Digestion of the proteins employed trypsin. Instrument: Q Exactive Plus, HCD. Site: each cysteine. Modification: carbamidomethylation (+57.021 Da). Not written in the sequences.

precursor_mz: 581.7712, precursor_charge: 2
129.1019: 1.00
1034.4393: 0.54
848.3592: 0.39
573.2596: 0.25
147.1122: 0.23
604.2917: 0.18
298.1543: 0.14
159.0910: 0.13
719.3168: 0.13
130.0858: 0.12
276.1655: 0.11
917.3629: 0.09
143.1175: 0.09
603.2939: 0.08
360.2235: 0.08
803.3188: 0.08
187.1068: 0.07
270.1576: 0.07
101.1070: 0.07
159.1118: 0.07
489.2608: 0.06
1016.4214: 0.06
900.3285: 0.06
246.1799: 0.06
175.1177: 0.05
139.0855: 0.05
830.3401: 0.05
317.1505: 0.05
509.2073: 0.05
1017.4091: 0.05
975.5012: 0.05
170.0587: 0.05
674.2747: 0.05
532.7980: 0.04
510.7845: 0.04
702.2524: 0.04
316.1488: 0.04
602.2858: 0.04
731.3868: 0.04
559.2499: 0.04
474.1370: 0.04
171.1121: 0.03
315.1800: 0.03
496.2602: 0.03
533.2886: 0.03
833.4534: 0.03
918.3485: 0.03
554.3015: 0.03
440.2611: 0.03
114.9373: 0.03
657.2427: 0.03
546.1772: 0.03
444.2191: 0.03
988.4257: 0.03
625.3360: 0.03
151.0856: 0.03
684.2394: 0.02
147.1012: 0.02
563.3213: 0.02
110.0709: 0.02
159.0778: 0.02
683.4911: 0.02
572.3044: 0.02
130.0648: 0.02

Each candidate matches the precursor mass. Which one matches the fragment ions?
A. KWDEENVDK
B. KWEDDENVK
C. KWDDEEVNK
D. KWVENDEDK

Choose B, KWEDDENVK.

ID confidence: confident
What each peak is:
101.1070: a1
129.1019: y1-H2O
130.0858: y1-NH3
147.1122: y1
159.0910: immonium W
246.1799: y2
298.1543: b2-NH3
315.1800: b2
360.2235: y3
444.2191: b3
489.2608: y4
509.2073: y8-NH3++
546.1772: int(WEDD)
559.2499: b4
573.2596: parent-NH3++
604.2917: y5
657.2427: b5-NH3
674.2747: b5
719.3168: y6
803.3188: b6
830.3401: y7-H2O
848.3592: y7
900.3285: b7-NH3
917.3629: b7
988.4257: a8
1016.4214: b8
1017.4091: y8-NH3
1034.4393: y8